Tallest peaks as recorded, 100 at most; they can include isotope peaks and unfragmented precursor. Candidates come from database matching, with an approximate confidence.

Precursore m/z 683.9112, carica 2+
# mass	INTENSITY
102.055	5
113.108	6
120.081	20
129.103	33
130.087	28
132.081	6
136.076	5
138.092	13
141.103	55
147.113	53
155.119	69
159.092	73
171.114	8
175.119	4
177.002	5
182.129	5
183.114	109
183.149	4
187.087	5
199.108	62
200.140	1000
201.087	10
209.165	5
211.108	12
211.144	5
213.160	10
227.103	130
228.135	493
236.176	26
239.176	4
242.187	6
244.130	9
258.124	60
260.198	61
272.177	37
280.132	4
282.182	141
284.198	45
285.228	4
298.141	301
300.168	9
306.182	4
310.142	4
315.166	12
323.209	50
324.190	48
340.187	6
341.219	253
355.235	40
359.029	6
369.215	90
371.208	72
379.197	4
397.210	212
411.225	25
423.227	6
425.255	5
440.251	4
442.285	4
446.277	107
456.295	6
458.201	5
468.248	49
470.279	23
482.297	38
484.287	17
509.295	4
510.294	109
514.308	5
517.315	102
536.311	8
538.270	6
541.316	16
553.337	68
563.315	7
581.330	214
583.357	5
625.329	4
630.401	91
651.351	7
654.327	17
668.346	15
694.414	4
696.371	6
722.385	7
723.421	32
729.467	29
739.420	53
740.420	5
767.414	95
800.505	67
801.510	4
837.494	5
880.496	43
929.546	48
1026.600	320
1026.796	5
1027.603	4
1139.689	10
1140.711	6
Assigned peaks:
- a2, 200.140
- b2, 228.135
- y9, 1026.600
- int(PEA), 298.141
- b3, 341.219
- int(PEAVLA), 581.330
- int(PEAV), 397.210
- int(PE), 227.103
- int(PEAVL), 510.294
- y3, 446.277
- y4, 517.315
- y5, 630.401
- Imm-W, 159.092
- int(LAW), 371.208
- y7, 800.505
- int(PE-CO), 199.108
- y2, 260.198
- int(AW), 258.124
- y1, 147.113
- b3-H2O, 323.209
- b3-NH3, 324.190
- y8, 929.546
- int(AVL), 284.198
- int(AVLA), 355.235
- y1-H2O, 129.103
- y6, 729.467
- y1-NH3, 130.087
- int(IPEA), 411.225
- int(VLAW), 470.279
- b2-NH3, 211.108
- y10, 1139.689
- int(VL), 213.160
- int(EA), 201.087
- int(AV), 171.114
- y2-H2O, 242.187
- int(IPE), 340.187
- int(IP), 211.144
- Imm-E, 102.055
- int(PEA-H2O), 280.132
- int(IP-CO), 183.149
- y7 13C, 801.510
- y9 13C, 1027.603
ID: NLIPEAVLAWIK
Confidence in the match: 99%
Runners-up: -
PTMs: none
Chemical formula: C66H107N15O16
Explained intensity: 78%
Bond coverage: 10 of 11
Protein match: V-type ATP synthase subunit E (atpE, A0A0B7GQ60)
Position in protein: 106-117
Precursor neutral mass: 1365.808 Da
Order not shown by the fragments: N1-L2

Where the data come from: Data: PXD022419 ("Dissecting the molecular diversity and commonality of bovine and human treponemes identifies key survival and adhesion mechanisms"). Sample details: material: cell pellet. enzyme=trypsin. Instrument used: Q Exactive.